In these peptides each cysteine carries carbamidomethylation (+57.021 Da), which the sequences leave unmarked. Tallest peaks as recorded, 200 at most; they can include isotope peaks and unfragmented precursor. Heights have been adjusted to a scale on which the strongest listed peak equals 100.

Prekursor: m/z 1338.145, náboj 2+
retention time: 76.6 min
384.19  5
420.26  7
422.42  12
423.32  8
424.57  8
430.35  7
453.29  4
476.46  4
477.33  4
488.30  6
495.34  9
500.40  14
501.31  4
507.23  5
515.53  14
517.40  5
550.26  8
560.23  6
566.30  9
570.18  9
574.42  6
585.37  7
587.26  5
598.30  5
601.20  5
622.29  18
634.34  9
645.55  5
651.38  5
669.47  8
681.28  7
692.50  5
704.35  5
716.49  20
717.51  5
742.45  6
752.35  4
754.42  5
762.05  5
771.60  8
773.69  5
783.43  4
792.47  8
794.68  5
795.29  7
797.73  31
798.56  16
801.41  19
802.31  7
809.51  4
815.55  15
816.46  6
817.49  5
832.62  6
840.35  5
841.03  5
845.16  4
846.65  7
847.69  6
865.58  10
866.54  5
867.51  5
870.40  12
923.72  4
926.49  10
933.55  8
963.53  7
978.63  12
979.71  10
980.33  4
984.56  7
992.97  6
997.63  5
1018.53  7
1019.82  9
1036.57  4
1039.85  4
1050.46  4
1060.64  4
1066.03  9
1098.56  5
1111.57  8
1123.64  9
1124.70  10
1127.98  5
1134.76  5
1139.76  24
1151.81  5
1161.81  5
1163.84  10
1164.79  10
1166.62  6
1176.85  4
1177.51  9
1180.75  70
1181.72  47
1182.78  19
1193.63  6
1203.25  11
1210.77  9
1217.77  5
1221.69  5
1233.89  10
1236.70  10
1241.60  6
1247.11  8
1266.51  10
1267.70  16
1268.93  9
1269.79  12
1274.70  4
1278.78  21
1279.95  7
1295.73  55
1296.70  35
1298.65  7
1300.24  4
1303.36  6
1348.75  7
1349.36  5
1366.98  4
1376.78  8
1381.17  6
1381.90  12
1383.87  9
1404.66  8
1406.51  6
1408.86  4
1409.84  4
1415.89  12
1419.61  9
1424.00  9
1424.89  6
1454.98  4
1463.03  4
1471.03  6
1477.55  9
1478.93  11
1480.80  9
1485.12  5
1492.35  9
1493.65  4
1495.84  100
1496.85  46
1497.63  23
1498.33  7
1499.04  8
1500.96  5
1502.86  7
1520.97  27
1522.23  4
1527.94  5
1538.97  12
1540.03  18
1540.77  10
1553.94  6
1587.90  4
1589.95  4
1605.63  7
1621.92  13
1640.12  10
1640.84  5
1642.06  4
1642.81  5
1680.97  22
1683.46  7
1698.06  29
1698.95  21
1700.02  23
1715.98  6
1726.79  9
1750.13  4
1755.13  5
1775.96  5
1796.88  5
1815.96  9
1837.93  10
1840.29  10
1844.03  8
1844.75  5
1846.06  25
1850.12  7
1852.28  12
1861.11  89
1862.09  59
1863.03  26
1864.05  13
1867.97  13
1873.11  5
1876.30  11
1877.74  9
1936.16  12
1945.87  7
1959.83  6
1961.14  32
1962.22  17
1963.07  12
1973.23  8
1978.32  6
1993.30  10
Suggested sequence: AKQQFLVYCEIDGSGNGWTVFQK [0.99]
Modified residues: only the fixed ones | Formula: C121H179N31O36S | Bond coverage: 12 of 22 | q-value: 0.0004 | Order taken from the database: A1-L6, C9-E10, G15-N16, T19-V20, F21-K23
What each peak is:
  422.42 y3
  622.29 y5
  865.58 y7
  1036.57 y9
  1123.64 y10
  1180.75 y11
  1295.73 y12
  1408.86 y13
  1698.06 y15
  1861.11 y16
  716.49 b6
  815.55 b7
  978.63 b8
  1267.70 b10
  1495.84 b12
  1867.97 b17
  1278.78 y12-NH3
  585.37 b5-H2O
  797.73 b7-H2O
  1621.92 b14-H2O
  717.51 b6 isotope
  816.46 b7 isotope
  866.54 y7 isotope
  1181.72 y11 isotope
  1279.95 y12-NH3 isotope
  1296.70 y12 isotope
  1409.84 y13 isotope
  1496.85 b12 isotope
  1698.95 y15 isotope
  1862.09 y16 isotope

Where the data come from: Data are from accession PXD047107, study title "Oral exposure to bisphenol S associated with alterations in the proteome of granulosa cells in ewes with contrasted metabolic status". Source species: Ovis aries. Experimental condition: strain: Ile-de-France; material: granulosa cells from preovulatory follicles; fraction: gel band 1. Digestion was done with trypsin. The measurements were made on LTQ Orbitrap Velos. Fragment masses are of low resolution, good to about 0.5 m/z.